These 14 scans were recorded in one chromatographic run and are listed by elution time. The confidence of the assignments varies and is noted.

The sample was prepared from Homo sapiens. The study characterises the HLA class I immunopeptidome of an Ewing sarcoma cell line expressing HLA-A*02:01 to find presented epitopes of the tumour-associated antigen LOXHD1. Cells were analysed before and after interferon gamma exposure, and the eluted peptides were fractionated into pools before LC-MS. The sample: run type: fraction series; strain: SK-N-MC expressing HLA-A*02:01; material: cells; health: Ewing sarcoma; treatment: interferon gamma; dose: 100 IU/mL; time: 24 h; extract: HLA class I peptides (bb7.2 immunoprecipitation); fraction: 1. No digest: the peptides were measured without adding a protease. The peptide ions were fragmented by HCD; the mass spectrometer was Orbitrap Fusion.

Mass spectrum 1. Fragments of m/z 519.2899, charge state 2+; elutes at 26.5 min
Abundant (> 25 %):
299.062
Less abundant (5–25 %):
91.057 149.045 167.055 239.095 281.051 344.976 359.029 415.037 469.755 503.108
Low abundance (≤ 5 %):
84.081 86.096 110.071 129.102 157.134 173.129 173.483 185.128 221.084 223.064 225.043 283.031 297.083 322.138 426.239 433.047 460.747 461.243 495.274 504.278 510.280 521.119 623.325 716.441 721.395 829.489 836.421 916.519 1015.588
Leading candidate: AIATFLVTCV
Confidence: speculative
Peak labels:
- 322.138: y3
- 185.128: b2
- 504.278: b5
- 716.441: b7
- 157.134: a2
- 510.280: p-H2O++
- 86.096: L/I immonium

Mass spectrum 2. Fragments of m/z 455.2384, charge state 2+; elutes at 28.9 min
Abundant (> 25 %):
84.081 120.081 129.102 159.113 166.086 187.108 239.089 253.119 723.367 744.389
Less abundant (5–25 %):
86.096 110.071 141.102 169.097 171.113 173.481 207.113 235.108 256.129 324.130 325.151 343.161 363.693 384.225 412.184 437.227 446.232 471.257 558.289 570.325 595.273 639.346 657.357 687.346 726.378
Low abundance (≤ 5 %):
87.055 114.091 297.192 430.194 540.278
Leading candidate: SVKPASSSF
Confidence: good
PTMs: none
Mass error: +2.1 ppm
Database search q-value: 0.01
Peak labels:
- 166.086: y1
- 253.119: y2
- 595.273: y6
- 723.367: y7
- 187.108: b2
- 570.325: b6
- 657.357: b7
- 744.389: b8
- 235.108: y2-H2O
- 169.097: b2-H2O
- 297.192: b3-H2O
- 639.346: b7-H2O
- 726.378: b8-H2O
- 363.693: b8-H2O++
- 159.113: a2
- 446.232: p-H2O++
- 256.129: PAS internal
- 343.161: PASS internal
- 384.225: KPAS internal
- 430.194: PASSS internal
- 84.081: K-NH3 immonium
- 120.081: F immonium

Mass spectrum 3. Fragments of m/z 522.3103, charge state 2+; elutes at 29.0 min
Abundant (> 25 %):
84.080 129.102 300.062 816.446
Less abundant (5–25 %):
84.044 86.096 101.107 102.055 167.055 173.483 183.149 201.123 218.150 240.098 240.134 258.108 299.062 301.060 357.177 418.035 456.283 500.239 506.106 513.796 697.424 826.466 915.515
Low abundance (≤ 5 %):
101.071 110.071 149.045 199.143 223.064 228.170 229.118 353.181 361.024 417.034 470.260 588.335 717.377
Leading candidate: KVVEQLEKA
Confidence: firm
PTMs: none
Mass error: +3.6 ppm
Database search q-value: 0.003
Peak labels:
- 218.150: y2
- 588.335: y5
- 717.377: y6
- 816.446: y7
- 915.515: y8
- 228.170: b2
- 456.283: b4
- 697.424: b6
- 826.466: b7
- 201.123: y2-NH3
- 101.107: a1
- 513.796: p-NH3++
- 357.177: VEQ internal
- 470.260: VEQL internal
- 84.044: E-H2O immonium
- 84.080: K-NH3 immonium
- 86.096: L/I immonium
- 101.071: Q immonium
- 102.055: E immonium

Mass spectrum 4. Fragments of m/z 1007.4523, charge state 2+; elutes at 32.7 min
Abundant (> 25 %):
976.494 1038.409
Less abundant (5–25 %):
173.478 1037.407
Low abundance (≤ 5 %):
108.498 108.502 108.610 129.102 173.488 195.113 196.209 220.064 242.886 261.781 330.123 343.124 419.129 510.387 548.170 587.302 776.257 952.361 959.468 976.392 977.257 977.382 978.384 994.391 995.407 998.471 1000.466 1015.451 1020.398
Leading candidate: no peptide assigned

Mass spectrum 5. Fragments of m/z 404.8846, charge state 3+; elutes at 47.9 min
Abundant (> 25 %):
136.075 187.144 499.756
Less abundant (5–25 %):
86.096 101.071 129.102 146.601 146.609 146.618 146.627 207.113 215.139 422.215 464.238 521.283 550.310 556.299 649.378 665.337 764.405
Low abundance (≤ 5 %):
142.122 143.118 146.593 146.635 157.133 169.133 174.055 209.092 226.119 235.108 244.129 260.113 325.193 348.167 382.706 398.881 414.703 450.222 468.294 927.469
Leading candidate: TIVAYGNLHPQ
Confidence: good
PTMs: none
Mass error: +1.7 ppm
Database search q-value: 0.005
Peak labels:
- 244.129: y2
- 665.337: y6
- 414.703: y7++
- 450.222: y8++
- 499.756: y9++
- 556.299: y10++
- 215.139: b2
- 226.119: y2-H2O
- 187.144: a2
- 398.881: p-H2O+++
- 207.113: AY-CO internal
- 235.108: AY internal
- 422.215: GNLH internal
- 86.096: L/I immonium
- 101.071: Q immonium
- 136.075: Y immonium

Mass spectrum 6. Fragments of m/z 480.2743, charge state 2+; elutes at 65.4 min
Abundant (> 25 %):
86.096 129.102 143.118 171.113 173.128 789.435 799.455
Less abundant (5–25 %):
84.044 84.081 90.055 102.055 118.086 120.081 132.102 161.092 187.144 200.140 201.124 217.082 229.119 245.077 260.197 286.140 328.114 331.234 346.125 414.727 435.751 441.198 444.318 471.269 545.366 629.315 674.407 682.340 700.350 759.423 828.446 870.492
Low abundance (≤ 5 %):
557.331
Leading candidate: GLDETIAKL
Confidence: firm
PTMs: none
Mass error: +0.6 ppm
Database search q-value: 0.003
Peak labels:
- 132.102: y1
- 260.197: y2
- 331.234: y3
- 444.318: y4
- 545.366: y5
- 674.407: y6
- 789.435: y7
- 171.113: b2
- 286.140: b3
- 629.315: b6
- 700.350: b7
- 828.446: b8
- 414.727: b8++
- 682.340: b7-H2O
- 143.118: a2
- 471.269: p-H2O++
- 200.140: AK internal
- 201.124: LD-CO internal
- 217.082: DE-CO internal
- 229.119: LD internal
- 245.077: DE internal
- 328.114: DET-H2O internal
- 346.125: DET internal
- 84.044: E-H2O immonium
- 84.081: K-NH3 immonium
- 86.096: L/I immonium
- 102.055: E immonium

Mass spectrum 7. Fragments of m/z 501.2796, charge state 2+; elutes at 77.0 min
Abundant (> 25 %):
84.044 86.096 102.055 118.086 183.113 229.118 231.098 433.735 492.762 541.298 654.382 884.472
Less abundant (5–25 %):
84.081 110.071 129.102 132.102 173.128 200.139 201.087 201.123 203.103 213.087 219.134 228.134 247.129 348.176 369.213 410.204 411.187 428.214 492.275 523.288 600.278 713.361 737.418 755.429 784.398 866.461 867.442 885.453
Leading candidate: QVAEIITEV
Confidence: firm
PTMs: none
Mass error: +0.6 ppm
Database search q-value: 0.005
Peak labels:
- 118.086: y1
- 247.129: y2
- 348.176: y3
- 228.134: b2
- 428.214: b4
- 541.298: b5
- 654.382: b6
- 755.429: b7
- 884.472: b8
- 229.118: y2-H2O
- 410.204: b4-H2O
- 411.187: b4-NH3
- 523.288: b5-H2O
- 737.418: b7-H2O
- 866.461: b8-H2O
- 867.442: b8-NH3
- 200.139: a2
- 492.275: p-H2O++
- 492.762: p-NH3++
- 201.087: AE internal
- 203.103: TE-CO internal
- 213.087: TE-H2O internal
- 231.098: TE internal
- 84.044: E-H2O immonium
- 86.096: L/I immonium
- 102.055: E immonium

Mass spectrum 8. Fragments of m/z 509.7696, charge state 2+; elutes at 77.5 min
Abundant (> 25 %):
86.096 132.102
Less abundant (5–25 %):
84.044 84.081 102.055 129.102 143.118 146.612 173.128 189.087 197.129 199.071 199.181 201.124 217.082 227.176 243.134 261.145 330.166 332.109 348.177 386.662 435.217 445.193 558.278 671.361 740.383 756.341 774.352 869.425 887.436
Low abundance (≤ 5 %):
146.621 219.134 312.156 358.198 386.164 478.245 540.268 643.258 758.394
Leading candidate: DTLEVISEL
Confidence: good
PTMs: none
Mass error: +1.6 ppm
Peak labels:
- 132.102: y1
- 261.145: y2
- 348.177: y3
- 217.082: b2
- 330.166: b3
- 558.278: b5
- 671.361: b6
- 758.394: b7
- 887.436: b8
- 243.134: y2-H2O
- 199.071: b2-H2O
- 312.156: b3-H2O
- 540.268: b5-H2O
- 740.383: b7-H2O
- 869.425: b8-H2O
- 189.087: a2
- 173.128: IS-CO internal
- 201.124: IS internal
- 84.044: E-H2O immonium
- 86.096: L/I immonium
- 102.055: E immonium

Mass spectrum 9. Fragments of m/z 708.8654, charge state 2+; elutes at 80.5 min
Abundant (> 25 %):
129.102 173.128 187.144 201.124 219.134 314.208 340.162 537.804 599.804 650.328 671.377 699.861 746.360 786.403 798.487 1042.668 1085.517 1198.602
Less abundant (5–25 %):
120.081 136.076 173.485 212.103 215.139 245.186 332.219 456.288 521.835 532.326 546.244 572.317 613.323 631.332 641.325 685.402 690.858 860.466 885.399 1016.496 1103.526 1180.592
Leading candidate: SILSTEDPNQLTV
Confidence: firm
PTMs: none
Mass error: +1.3 ppm
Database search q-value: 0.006
Peak labels:
- 219.134: y2
- 332.219: y3
- 671.377: y6
- 786.403: y7
- 1016.496: y9
- 1103.526: y10
- 201.124: b2
- 314.208: b3
- 631.332: b6
- 746.360: b7
- 1085.517: b10
- 1198.602: b11
- 613.323: b6-H2O
- 1180.592: b11-H2O
- 173.128: a2
- 699.861: p-H2O++
- 187.144: LT-CO internal
- 212.103: PN internal
- 215.139: LT internal
- 340.162: PNQ internal

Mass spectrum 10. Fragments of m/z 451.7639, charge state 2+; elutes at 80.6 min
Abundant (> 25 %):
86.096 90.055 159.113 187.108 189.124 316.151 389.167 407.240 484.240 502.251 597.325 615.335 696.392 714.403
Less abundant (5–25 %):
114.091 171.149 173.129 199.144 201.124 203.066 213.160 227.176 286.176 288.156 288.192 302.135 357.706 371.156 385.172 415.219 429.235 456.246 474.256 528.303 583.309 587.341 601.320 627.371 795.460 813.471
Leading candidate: SVSDIIVVA
Confidence: fair
Next best: SVEVLSVVA - speculative
Different peptides fit this precursor.
Peak labels, assuming the first:
- 90.055: y1
- 189.124: y2
- 288.192: y3
- 187.108: b2
- 389.167: b4
- 502.251: b5
- 615.335: b6
- 714.403: b7
- 813.471: b8
- 371.156: b4-H2O
- 484.240: b5-H2O
- 597.325: b6-H2O
- 696.392: b7-H2O
- 795.460: b8-H2O
- 159.113: a2
- 474.256: a5
- 587.341: a6
- 171.149: VV-CO internal
- 199.144: VV internal
- 203.066: SD internal
- 213.160: IV internal
- 227.176: II internal
- 302.135: VSD internal
- 316.151: SDI internal
- 415.219: VSDI internal
- 429.235: SDII internal
- 86.096: L/I immonium

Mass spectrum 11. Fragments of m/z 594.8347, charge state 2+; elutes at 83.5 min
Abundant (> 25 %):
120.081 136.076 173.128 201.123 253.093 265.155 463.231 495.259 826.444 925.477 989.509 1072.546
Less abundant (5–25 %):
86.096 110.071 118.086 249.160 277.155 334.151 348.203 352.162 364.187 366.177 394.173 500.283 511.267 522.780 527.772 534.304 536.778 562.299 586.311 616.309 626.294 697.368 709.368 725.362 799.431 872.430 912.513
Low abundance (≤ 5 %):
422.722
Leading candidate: no peptide assigned
Seems to contain ions of: SIYPLHDVFV, 2+, precursor 595.32. Ions: y1 118.086, b2 201.123, y2 265.155, b3 364.187, y5 616.309, y7 826.444, b8 925.477, y8 989.509, b9 1072.546

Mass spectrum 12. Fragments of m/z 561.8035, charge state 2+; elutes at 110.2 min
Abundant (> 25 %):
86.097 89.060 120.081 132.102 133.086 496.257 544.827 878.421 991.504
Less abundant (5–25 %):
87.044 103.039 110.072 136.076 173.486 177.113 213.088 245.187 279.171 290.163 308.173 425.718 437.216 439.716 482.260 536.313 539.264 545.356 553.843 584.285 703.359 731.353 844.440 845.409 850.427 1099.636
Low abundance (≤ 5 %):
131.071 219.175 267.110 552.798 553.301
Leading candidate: GLHEFFFLL
Confidence: good
PTMs: none
Mass error: +1.3 ppm
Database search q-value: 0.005
Peak labels:
- 132.102: y1
- 245.187: y2
- 308.173: b3
- 437.216: b4
- 584.285: b5
- 731.353: b6
- 878.421: b7
- 439.716: b7++
- 991.504: b8
- 496.257: b8++
- 290.163: b3-H2O
- 703.359: a6
- 850.427: a7
- 552.798: p-H2O++
- 267.110: HE internal
- 86.097: L/I immonium
- 110.072: H immonium
- 120.081: F immonium
- 553.301: p-H2O++ isotope

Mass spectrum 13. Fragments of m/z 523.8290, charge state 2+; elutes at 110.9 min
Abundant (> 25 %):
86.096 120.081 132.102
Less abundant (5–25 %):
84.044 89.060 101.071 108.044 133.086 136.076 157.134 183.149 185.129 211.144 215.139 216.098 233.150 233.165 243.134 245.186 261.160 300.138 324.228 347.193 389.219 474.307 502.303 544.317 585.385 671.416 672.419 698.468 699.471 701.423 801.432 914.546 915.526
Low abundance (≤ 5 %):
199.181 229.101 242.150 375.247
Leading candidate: YLTPLILTL
Confidence: tentative
Next best: YIILPTITI - speculative
Different peptides fit this precursor.
Peak labels, assuming the first:
- 132.102: y1
- 233.150: y2
- 701.423: b6
- 215.139: y2-H2O
- 324.228: PLI internal
- 86.096: L/I immonium
- 136.076: Y immonium

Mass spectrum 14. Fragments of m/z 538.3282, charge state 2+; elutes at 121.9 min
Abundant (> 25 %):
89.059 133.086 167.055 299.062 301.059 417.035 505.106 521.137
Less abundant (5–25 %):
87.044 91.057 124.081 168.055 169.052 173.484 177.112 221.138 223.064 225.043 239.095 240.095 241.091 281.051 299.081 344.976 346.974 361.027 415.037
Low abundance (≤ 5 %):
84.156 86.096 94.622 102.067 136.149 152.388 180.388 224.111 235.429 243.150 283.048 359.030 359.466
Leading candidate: unassigned